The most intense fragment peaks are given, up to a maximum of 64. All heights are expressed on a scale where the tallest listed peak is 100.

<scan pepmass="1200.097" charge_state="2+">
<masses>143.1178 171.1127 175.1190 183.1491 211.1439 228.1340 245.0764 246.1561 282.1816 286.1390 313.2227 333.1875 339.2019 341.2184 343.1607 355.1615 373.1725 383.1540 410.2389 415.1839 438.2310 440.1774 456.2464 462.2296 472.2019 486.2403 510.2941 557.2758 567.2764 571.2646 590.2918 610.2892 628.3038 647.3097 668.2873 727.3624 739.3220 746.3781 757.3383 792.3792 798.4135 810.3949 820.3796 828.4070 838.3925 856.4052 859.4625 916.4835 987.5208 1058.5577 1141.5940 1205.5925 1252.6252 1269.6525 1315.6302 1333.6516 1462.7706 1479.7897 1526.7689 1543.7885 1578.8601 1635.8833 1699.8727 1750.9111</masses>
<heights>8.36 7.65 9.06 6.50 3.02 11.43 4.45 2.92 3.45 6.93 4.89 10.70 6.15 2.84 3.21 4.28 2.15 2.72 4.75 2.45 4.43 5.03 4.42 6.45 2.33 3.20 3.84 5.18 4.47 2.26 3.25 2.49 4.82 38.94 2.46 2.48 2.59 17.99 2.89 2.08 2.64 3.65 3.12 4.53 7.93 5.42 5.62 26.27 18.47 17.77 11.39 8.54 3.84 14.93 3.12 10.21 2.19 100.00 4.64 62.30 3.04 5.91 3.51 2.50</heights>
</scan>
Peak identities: 175.1190: y(1) +R, 246.1561: y(2) +A, 333.1875: y(3) +S, 462.2296: y(4) +E, 590.2918: y(5) +Q, 647.3097: y(6) +G, 746.3781: y(7) +V, 859.4625: y(8) +L, 916.4835: y(9) +G, 987.5208: y(10) +A, 1058.5577: y(11) +A, 1205.5925: y(12) +M[Oxidation], 1333.6516: y(13) +Q, 1543.7885: y(15) +PI, 1699.8727: y(17) +GV, 171.1127: b(2) +GL, 228.1340: b(3) +G, 341.2184: b(4) +L, 456.2464: b(5) +D, 757.3383: b(8) +EN[Deamidated]G, 856.4052: b(9) +V, 1141.5940: y(12)-CH4SO, 1269.6525: y(13)-CH4SO, 1315.6302: y(13)-H2O, 1479.7897: y(15)-CH4SO, 1526.7689: y(15)-NH3, 1578.8601: y(16)-CH4SO, 1635.8833: y(17)-CH4SO, 1750.9111: y(18)-CH4SO, 438.2310: b(5)-H2O, 567.2764: b(6)-H2O, 739.3220: b(8)-H2O, 838.3925: b(9)-H2O, 143.1178: a(2), 313.2227: a(4), 828.4070: a(9), 183.1491: PI-CO internal, 211.1439: PI internal, 245.0764: DE internal, 286.1390: GLD internal, 339.2019: PIQ internal, 415.1839: GLDE internal, 486.2403: PIQM[Oxidation] internal, 557.2758: PIQM[Oxidation]A internal
Putative peptide: GLGLDEN[Deamidated]GVPIQM[Oxidation]AAGLVGQESAR [0.99]
Modifications: deamidation on N7 and oxidation on M13
Elemental formula: C100H167N29O37S
Monoisotopic mass: 2398.1798 Da
Stretches of unproven order: G1-L2, E6-N7, P10-I11

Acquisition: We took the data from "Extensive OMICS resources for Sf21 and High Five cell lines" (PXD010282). The study covers Spodoptera frugiperda and Trichoplusia ni. Sample details: strain: Sf21; material: cells; extract: tryptic peptides, high pH reversed-phase prefractionated; method: MaxQuant Andromeda peak list, HCD FTMS. enzyme=trypsin. The peak lists were processed by MaxQuant, which moves fragments of known charge to their 1+ m/z.